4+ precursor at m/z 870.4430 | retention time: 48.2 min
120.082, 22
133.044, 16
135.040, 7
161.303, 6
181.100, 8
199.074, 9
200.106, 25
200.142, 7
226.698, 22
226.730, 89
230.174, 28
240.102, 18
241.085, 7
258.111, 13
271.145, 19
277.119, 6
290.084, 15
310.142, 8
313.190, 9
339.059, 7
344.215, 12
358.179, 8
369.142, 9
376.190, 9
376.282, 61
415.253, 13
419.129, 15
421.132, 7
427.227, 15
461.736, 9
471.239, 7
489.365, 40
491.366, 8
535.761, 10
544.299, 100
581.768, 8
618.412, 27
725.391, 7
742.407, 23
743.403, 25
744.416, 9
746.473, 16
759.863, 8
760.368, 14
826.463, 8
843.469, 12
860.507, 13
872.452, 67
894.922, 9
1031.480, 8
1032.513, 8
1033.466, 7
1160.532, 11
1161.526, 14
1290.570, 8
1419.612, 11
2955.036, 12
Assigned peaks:
120.08: imm(F)
133.04: imm(C(cam))
230.17: tag ion
271.15: int. AQA
313.19: int. QAL
344.22: b1+
376.19: int. LFD
376.28: y1+
415.25: b2+
419.13: int. EC[+57.0215]E
489.37: y2+
544.30: b3+
618.41: y3+
725.39: b5-NH3+
742.41: b5+
746.47: y4+
843.47: y5-NH3+
860.51: y5+
1031.48: b7+
1160.53: b8+
1161.53: b8+ 13C
Interpretation: [+229.1629]-NAEPTEC[+57.0215]EEQVAQALFDLENTNQELK[+229.1629], probability 90%
Formula: C142[13C]8H238N36[15N]2O54S | Theoretical neutral mass: 3477.6975 Da | Intensity explained: 48% | Bonds covered: 11 of 25 | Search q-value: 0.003 | Residues the ladder does not order: P4-T5, E6-C7, E9-T21

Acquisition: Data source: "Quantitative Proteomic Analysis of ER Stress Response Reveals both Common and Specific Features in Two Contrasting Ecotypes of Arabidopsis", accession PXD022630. Biological source: Arabidopsis thaliana. Experimental condition: material: whole seedlings. Protease used: trypsin. Run on Q Exactive, fragmented with HCD.